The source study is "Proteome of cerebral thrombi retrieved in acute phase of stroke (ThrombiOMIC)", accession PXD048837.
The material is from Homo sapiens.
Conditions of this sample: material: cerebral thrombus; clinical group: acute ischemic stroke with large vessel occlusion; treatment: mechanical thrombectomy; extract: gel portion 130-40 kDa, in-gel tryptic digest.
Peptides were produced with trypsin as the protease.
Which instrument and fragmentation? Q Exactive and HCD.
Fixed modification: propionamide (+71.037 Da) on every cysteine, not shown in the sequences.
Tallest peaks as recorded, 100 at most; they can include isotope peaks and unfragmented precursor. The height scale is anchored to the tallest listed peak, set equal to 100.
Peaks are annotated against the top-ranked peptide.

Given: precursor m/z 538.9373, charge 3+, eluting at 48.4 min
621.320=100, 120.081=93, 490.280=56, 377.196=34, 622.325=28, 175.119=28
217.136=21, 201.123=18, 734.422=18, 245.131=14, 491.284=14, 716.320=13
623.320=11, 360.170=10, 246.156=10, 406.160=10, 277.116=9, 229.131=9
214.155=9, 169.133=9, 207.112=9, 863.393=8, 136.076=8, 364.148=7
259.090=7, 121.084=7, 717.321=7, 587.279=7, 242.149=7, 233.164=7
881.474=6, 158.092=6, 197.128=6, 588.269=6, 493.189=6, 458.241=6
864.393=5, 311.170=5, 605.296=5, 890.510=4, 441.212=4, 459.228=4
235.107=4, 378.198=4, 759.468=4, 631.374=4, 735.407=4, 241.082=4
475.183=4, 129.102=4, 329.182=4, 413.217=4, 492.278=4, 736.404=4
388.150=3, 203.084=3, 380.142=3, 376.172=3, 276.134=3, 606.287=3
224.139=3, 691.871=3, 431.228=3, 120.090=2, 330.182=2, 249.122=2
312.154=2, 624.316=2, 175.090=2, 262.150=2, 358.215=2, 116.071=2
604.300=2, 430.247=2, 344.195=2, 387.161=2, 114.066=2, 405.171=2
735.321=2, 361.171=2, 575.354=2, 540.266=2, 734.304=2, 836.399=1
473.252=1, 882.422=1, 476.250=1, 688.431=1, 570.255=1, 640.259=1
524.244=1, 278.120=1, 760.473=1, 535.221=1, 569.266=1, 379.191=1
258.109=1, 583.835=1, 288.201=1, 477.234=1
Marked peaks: y5 (621.320) | F immonium (120.081) | y4 (490.280) | y3 (377.196) | y5 isotope (622.325) | y1 (175.119) | int IM-CO (217.136) | int LS (201.123) | int IM (245.131) | y4 isotope (491.284) | b6-H2O (716.320) | y3-NH3 (360.170) | y2 (246.156) | int FEE (406.160) | int FE (277.116) | y2-NH3 (229.131) | a2 (214.155) | int SF-CO (207.112) | b7-H2O (863.393) | int SFE (364.148) | int EE (259.090) | F immonium isotope (121.084) | b6-H2O isotope (717.321) | b5-H2O (587.279) | b2 (242.149) | y7 (881.474) | y1-NH3 (158.092) | b5-NH3 (588.269) | int SFEE (493.189) | b4-H2O (458.241) | b7-H2O isotope (864.393) | b5 (605.296) | b4-NH3 (459.228) | int SF (235.107) | y3 isotope (378.198) | int EE-H2O (241.082) | b3 (329.182) | int FEE-H2O (388.150) | int MA (203.084) | int MLM (376.172) | b2-H2O (224.139) | int FE-CO (249.122) | b3-NH3 (312.154) | int MA-CO (175.090) | int IML (358.215) | y5-NH3 (604.300) | y3-NH3 isotope (361.171) | y4-NH3 (473.252) | b4 (476.250) | int FE isotope (278.120) | int LSFE (477.234)
Suggested sequence: QLSFEEFIMLMAR, 0.99
Modified residues: none | Chemical formula: C73H115N17O20S2 | Calculated monoisotopic mass: 1613.7946 Da | Error: -2.8 ppm | Taxon: Homo sapiens | Precursor neutral mass: 1613.790 Da